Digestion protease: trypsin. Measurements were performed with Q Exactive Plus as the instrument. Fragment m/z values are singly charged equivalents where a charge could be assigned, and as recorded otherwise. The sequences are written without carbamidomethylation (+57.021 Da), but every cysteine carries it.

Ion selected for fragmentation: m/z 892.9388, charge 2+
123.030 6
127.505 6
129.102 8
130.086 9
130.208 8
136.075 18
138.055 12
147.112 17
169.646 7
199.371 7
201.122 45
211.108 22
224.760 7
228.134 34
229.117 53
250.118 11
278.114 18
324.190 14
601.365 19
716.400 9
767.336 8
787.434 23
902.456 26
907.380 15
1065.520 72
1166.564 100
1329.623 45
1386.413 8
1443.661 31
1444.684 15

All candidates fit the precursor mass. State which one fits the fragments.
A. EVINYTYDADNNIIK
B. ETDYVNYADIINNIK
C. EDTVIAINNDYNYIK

A, peptide EVINYTYDADNNIIK.

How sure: 0.99
Peaks accounted for: y10 at 1166.564; y9 at 1065.520; b2 at 229.117; a2 at 201.122; y11 at 1329.623; int IN at 228.134; y12 at 1443.661; y8 at 902.456; y7 at 787.434; b2-H2O at 211.108; y5 at 601.365; int NY at 278.114; Y immonium at 136.075; y1 at 147.112; b3-H2O at 324.190; int NY-CO at 250.118; y6 at 716.400; y1-NH3 at 130.086; y1-H2O at 129.102